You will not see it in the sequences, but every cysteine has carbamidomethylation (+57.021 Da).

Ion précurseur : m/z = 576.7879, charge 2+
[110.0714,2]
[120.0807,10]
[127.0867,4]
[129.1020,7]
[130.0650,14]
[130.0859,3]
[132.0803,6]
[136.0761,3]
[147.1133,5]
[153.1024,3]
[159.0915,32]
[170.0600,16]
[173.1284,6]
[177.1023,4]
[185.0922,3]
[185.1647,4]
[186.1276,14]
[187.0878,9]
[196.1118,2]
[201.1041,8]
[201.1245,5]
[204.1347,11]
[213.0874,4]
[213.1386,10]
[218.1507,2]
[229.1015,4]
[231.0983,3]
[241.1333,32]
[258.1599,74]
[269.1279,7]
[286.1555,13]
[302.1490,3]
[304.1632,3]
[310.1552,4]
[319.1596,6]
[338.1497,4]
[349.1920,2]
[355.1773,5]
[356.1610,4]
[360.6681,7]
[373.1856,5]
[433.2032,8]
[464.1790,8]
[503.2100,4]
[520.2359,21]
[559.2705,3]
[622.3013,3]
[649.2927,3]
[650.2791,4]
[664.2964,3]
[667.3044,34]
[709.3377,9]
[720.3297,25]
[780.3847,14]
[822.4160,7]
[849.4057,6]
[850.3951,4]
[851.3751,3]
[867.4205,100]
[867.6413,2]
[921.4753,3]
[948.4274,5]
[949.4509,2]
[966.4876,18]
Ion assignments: 120.0807 is imm F | 129.1020 is y1-H2O | 130.0859 is y1-NH3 | 147.1133 is y1 | 159.0915 is imm W | 173.1284 is SI-CO internal | 201.1245 is SI internal | 204.1347 is y2 | 258.1599 is a2 | 286.1555 is b2 | 319.1596 is y3 | 355.1773 is b3-H2O | 373.1856 is b3 | 433.2032 is y4 | 464.1790 is FSND internal | 503.2100 is y5-NH3 | 520.2359 is y5 | 649.2927 is y6-H2O | 650.2791 is y6-NH3 | 667.3044 is y6 | 780.3847 is y7 | 849.4057 is y8-H2O | 850.3951 is y8-NH3 | 867.4205 is y8 | 949.4509 is b8 | 966.4876 is y9
Candidates, best first:
  WVSIFSNDGK, near certain
Modifications: none; Chemical formula: C53H77N13O16; Precursor mass error: +0.1 ppm; Share of listed intensity explained: 63%; Bond coverage: 9 of 9; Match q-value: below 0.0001; Protein match: Tripartite motif-containing protein 2 (Trim2, Q9ESN6); Organism: Mus musculus; Stretches of unproven order: none

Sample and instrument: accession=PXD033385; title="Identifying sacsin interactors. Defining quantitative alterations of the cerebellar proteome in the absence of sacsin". Species in the dataset: Homo sapiens and Mus musculus. Enzymatic digestion was performed using trypsin. Fragmented by HCD.